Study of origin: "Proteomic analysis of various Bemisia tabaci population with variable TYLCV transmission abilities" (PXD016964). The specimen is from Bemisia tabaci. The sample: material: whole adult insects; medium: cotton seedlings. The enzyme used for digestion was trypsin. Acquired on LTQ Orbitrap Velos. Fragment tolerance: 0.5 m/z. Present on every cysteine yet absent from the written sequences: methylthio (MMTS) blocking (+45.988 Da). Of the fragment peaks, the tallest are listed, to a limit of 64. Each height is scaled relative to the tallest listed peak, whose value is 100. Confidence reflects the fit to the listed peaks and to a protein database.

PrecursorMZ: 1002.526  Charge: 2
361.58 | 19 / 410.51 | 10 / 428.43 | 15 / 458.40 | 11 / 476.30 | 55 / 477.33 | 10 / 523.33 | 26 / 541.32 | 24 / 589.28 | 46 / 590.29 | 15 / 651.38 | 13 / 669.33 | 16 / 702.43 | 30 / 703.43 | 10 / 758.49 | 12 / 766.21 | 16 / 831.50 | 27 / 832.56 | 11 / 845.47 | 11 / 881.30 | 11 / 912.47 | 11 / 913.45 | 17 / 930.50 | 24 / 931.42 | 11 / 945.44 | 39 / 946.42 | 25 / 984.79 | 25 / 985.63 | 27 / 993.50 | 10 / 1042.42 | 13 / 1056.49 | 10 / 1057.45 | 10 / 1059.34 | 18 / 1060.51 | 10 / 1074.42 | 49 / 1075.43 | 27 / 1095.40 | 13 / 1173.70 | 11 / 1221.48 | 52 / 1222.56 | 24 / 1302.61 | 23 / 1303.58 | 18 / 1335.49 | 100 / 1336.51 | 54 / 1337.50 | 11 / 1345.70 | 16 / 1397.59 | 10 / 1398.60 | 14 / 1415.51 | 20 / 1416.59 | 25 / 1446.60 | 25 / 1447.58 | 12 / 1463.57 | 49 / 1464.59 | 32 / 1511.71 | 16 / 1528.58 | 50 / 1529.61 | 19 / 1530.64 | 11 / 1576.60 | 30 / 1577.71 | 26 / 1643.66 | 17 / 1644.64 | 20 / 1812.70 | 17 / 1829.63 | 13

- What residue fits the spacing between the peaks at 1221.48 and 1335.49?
  Taking the difference yields 114.01, in agreement with asparagine (N), residue mass 114.04.

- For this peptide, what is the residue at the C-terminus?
  Arginine (R).

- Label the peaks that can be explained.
  476.30: y4
589.28: y5 +L
702.43: y6 +L
831.50: y7 +E
945.44: y8 +N
1074.42: y9 +E
1221.48: y10 +F
1335.49: y11 +N
1463.57: y12 +Q
1576.60: y13 +L
845.47: y14^2 +L
428.43: b5
541.32: b6 +L
669.33: b7 +Q
930.50: b9 +NF
1059.34: b10 +E
1173.70: b11 +N
1302.61: b12 +E
1415.51: b13 +L
1528.58: b14 +L
1643.66: b15 +D
1056.49: y9-H2O
1057.45: y9-NH3
1446.60: y12-NH3
523.33: b6-H2O
651.38: b7-H2O
766.21: b8-NH3
912.47: b9-H2O
913.45: b9-NH3
1042.42: b10-NH3
1397.59: b13-H2O
1398.60: b13-NH3
1511.71: b14-NH3
993.50: p-H2O^2
477.33: y4 M+1
590.29: y5 M+1
703.43: y6 M+1
832.56: y7 M+1
931.42: b9 M+1
946.42: y8 M+1
1060.51: b10 M+1
1075.43: y9 M+1
1222.56: y10 M+1
1303.58: b12 M+1
1336.51: y11 M+1
1447.58: y12-NH3 M+1
1464.59: y12 M+1
1529.61: b14 M+1
1577.71: y13 M+1
1644.64: b15 M+1

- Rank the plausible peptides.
  ATAALLQNFENELLDSVR [confident]

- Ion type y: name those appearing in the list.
  y4, y5, y6, y7, y8, y9, y10, y11, y12, y13 and y14.

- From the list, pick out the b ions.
  b5, b6, b7, b9, b10, b11, b12, b13, b14 and b15.

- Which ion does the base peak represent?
  The signal at m/z 1335.49 is annotated y11: the last 11 residues (NFENELLDSVR), charge 1+.